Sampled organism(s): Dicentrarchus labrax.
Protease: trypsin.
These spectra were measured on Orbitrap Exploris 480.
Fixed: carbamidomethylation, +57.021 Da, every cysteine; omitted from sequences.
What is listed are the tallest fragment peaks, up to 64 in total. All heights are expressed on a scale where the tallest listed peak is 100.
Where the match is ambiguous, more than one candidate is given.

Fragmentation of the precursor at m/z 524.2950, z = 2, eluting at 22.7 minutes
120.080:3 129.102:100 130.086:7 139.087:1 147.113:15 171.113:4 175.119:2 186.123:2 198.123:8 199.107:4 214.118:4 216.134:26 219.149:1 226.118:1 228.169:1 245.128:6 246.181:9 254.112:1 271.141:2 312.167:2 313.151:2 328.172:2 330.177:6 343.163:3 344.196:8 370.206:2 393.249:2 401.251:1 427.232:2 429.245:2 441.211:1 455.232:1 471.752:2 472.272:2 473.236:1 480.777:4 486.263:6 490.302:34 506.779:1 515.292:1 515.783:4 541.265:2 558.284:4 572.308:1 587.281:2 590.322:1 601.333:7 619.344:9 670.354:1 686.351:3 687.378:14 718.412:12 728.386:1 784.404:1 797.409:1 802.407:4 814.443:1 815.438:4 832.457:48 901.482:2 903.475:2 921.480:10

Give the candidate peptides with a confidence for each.
SKNVEPFVK (confidence 0.99)

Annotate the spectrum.
y_1 147.113
y_2 246.181
y_3 393.249
y_4 490.302
y_5 619.344
y_6 718.412
y_7 832.457
y_8++ 480.777
b_2 216.134
b_3 330.177
b_4 429.245
b_5 558.284
b_6++ 328.172
b_7 802.407
b_8 901.482
y_1-H2O 129.102
y_1-NH3 130.086
y_2-H2O 228.169
y_5-H2O 601.333
y_7-H2O 814.443
b_2-H2O 198.123
b_2-NH3 199.107
b_3-H2O 312.167
b_3-NH3 313.151
b_5-NH3 541.265
b_7-H2O 784.404
a_4 401.251
precursor-H2O++ 515.292
precursor-NH3++ 515.783
int NV-CO 186.123
int NV 214.118
int PF 245.128
int NVE 343.163
int PFV 344.196
int VEPF 473.236
immonium F 120.080

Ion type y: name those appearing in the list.
y1, y2, y3, y4, y5, y6, y7 and y8.

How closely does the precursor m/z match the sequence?
theoretical_mz=524.2953; error=-0.6 ppm.

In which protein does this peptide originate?
Vitellogenin domain-containing protein (pum2, A0A8C4GTF6), residues 3241 to 3249.

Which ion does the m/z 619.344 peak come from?
Assignment for m/z 619.344: y_5, i.e. the last 5 residues (EPFVK), charge 1+.